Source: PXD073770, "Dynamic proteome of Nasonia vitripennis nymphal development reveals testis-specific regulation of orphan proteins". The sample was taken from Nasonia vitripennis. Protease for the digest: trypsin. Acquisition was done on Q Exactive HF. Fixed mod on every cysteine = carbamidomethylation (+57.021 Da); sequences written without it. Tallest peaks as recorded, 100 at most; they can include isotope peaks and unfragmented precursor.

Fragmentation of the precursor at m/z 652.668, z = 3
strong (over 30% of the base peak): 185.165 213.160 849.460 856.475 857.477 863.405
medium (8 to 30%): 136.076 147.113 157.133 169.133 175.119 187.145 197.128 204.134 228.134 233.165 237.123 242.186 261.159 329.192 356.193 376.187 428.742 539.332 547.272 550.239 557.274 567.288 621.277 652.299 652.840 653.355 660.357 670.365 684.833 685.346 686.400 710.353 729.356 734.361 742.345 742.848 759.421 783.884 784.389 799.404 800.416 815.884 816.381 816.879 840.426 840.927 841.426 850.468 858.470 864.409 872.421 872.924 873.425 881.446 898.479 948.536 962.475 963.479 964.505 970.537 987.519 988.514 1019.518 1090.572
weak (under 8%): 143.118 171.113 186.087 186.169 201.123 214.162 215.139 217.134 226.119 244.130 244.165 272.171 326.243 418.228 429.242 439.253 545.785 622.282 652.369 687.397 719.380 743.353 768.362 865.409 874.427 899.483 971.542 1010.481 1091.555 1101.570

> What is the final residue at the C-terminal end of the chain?
R = arginine.

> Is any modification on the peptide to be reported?
Yes. Reportable: oxidation on M14.

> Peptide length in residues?
16 amino acid residues.

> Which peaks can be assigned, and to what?
Y immonium at 136.076; y1 at 175.119; a2 at 185.165; a2 iso1 at 186.169; b2 at 213.160; b2 iso1 at 214.162; b3 at 326.243; internal LFD at 376.187; y9^2 at 545.785; y4 at 550.239; y5-64 at 557.274; y5 at 621.277; y5 iso1 at 622.282; y6-64 at 670.365; y11^2 at 684.833; y6 at 734.361; y12^2 at 742.345; y12^2 iso1 at 742.848; y12^2 iso2 at 743.353; y13-64^2 at 783.884; y13-64^2 iso1 at 784.389; y7-64 at 799.404; y13^2 at 815.884; y13^2 iso1 at 816.381; y13^2 iso2 at 816.879; y14-64^2 at 840.426; y14-64^2 iso1 at 840.927; y14-64^2 iso2 at 841.426; y7 at 863.405; y7 iso1 at 864.409; y7 iso2 at 865.409; y14^2 at 872.421; y14^2 iso1 at 872.924; y14^2 iso2 at 873.425; y8-64 at 898.479; y8-64 iso1 at 899.483; y8 at 962.475; y8 iso1 at 963.479; y9 at 1090.572

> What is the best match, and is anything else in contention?
- LVLFDYDKVELANM[Oxidation]NR (near certain, 99%)
Looks chimeric with: IKPTTPFGQMPVLEVDGK, 3+, precursor 653.02. Ions: y1 at 147.113; y2 at 204.134; b2 at 242.186; y4 at 418.228; y5 at 547.272; y6 at 660.357; y7 at 759.421; y8 at 856.475; b9 at 970.537; y9 at 987.519; b10 at 1101.570